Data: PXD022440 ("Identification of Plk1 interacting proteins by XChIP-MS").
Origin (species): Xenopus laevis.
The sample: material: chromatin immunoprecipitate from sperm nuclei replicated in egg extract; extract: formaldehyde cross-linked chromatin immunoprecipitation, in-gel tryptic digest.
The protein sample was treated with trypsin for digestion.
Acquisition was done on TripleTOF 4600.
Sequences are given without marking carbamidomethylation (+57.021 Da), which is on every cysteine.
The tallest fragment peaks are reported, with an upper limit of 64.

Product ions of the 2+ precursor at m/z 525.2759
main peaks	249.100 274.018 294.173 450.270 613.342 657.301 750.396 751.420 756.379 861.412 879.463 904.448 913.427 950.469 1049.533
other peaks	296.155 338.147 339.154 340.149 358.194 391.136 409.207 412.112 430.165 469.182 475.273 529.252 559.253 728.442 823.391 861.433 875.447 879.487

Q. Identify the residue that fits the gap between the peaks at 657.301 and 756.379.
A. The observed gap, 99.078, agrees with the residue mass of valine (V), 99.068.

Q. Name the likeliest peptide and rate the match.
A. VAEHYGVFK
Match confidence: 99%

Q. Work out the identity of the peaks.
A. internal-AEH (338.147) | y4 (450.270) | y5 (613.342) | b6 (657.301) | y6 (750.396) | b7 (756.379) | y7-H2O (861.433) | y8 (950.469)